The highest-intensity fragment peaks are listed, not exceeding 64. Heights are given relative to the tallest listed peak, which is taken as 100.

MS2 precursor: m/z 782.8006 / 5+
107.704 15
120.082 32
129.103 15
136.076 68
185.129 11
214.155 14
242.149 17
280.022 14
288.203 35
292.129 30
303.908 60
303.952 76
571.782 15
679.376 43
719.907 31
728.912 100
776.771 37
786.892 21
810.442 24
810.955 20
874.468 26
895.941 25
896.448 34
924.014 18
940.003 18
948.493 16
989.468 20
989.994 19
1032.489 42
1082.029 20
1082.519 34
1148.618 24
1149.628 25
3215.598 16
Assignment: EVKDKHPELPLAVYQVSGEFAMLWHGAQAGAFDLR (good, 90%)
Modifications: none
Error: -0.2 ppm
Explained intensity: 60%
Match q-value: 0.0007
Taxon: Mus musculus
Order not fixed by the main ion series: E1-A12, S17-E19, F20-A21, M22-W24, H25-G26, A27-D33, L34-R35
Labelled peaks: 728.91: b13^2 | 136.08: immonium Y | 679.38: b12^2 | 1032.49: y19^2 | 288.20: y2 | 896.45: y16^2 M+1 | 120.08: immonium F | 719.91: b13-H2O^2 | 292.13: YQ internal | 874.47: b15^2 | 895.94: y16^2 | 810.44: b14^2 | 786.89: y14^2 | 1082.03: y20^2 | 924.01: b16^2 | 948.49: y9 | 3215.60: b29-NH3 | 571.78: y11^2 | 185.13: LA internal

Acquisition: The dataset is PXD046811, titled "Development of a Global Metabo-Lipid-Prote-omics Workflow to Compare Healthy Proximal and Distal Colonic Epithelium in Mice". Sample organism: Mus musculus. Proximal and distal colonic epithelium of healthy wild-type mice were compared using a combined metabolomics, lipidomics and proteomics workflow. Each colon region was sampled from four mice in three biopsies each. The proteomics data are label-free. The sample: genotype: wild type; health: healthy. Protease: trypsin. The measurements used Q Exactive HF-X as the mass spectrometer and HCD for fragmentation.